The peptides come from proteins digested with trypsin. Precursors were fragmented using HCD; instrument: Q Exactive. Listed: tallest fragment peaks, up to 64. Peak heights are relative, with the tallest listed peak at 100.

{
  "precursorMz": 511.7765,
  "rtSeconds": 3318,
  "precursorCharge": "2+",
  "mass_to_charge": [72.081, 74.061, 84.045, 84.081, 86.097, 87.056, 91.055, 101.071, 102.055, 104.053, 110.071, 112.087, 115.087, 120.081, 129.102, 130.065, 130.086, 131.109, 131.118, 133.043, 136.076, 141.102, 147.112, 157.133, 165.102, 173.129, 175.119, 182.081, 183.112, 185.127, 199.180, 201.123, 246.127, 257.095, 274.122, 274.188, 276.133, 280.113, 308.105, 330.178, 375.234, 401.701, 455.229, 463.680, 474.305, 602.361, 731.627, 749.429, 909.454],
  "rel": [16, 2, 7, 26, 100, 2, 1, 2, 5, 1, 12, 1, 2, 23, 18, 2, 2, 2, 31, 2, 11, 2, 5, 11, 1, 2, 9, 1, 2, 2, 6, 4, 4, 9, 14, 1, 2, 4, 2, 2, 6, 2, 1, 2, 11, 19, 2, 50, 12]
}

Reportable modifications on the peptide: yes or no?
Modified: yes (carbamidomethylation on C2).

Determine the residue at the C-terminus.
Arginine (R)

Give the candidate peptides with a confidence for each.
LC[Carbamidomethyl]FQVTVR
Confidence: 99%
Lower-ranked matches: nothing close

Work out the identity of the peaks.
  175.119 y1 +R
  274.188 y2 +V
  375.234 y3 +T
  474.305 y4 +V
  602.361 y5 +Q
  749.429 y6 +F
  909.454 y7 +C[Carbamidomethyl]
  455.229 y7++
  274.122 b2 +LC[Carbamidomethyl]
  246.127 a2
  173.129 int(VT-CO)
  183.112 int(VT-H2O)
  201.123 int(VT)
  276.133 int(FQ)
  280.113 int(C[Carbamidomethyl]F-CO)
  308.105 int(C[Carbamidomethyl]F)
  72.081 V immonium
  74.061 T immonium
  84.045 Q-NH3 immonium
  86.097 L/I immonium
  101.071 Q immonium
  112.087 R-NH3 immonium
  120.081 F immonium
  133.043 C(cam) immonium

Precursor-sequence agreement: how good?
The theoretical m/z is 511.7762, which gives an error of +0.5 ppm.

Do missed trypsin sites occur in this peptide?
Missed sites: 0.

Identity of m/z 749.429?
What appears at m/z 749.429 is y6, namely the last 6 residues (FQVTVR), charge 1+.